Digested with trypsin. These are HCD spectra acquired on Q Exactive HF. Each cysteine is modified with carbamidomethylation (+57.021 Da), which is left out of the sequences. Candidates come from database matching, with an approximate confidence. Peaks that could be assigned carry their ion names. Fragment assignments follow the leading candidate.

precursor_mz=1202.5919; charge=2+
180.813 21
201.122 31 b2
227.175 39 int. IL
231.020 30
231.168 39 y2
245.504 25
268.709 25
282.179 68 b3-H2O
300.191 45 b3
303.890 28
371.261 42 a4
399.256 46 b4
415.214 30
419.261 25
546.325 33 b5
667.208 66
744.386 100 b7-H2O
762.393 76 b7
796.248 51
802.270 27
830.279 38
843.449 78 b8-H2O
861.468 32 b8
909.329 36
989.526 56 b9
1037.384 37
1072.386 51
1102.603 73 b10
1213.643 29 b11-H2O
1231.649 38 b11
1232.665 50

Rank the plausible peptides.
VTVVFTDVQLEGGCNYDYILV (near certain)

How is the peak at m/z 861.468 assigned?
The ion b8 accounts for m/z 861.468: the first 8 residues (VTVVFTDV), charge 1+.

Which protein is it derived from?
Scavenger receptor cysteine-rich domain-containing protein DMBT1 (Dmbt1, Q60997, Mus musculus), residues 1061 to 1081.

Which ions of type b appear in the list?
b2, b3, b4, b5, b7, b8, b9, b10 and b11.

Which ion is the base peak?
That peak, m/z 744.386, is b7-H2O: the first 7 residues (VTVVFTD), charge 1+ after loss of water.